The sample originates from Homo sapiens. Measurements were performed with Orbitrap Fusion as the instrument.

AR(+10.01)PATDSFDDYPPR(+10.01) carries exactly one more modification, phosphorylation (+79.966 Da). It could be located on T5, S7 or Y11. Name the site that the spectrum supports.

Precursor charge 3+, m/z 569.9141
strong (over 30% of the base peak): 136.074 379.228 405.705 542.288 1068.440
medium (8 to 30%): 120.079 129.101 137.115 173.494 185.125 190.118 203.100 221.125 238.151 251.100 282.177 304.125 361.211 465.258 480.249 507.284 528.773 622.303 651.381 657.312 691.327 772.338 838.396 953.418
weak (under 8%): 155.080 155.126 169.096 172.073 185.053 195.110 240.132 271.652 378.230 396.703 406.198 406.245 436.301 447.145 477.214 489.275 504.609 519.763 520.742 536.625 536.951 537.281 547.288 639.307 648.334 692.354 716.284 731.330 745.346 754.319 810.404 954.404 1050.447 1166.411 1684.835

When tested against b5 at 507.284 and b6 at 622.303, the placement at S7 holds and the placement at T5 does not. S7 accounts for y4 at 542.288, y5 at 657.312 and y6 at 772.338, which Y11 cannot do. The modification resides on S7; written in full, AR(+10.01)PATDS(+79.97)FDDYPPR(+10.01).

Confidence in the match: confident
Fragment matches:
F immonium 120.079
Y immonium 136.074
PA internal 169.096
y1 185.125
y3 2+ 190.118
b4-NH3 2+ 195.110
b2-NH3 221.125
b2 238.151
y4 2+ 271.652
y2 282.177
y3 379.228
b9-H3PO4 2+ 477.214
b5-H2O 489.275
b5 507.284
y4 542.288
b6 622.303
y5-H2O 639.307
y5 657.312
b7-H3PO4 691.327
y6 772.338
b8-H3PO4 838.396
b9-H3PO4 953.418
b10-H3PO4 1068.440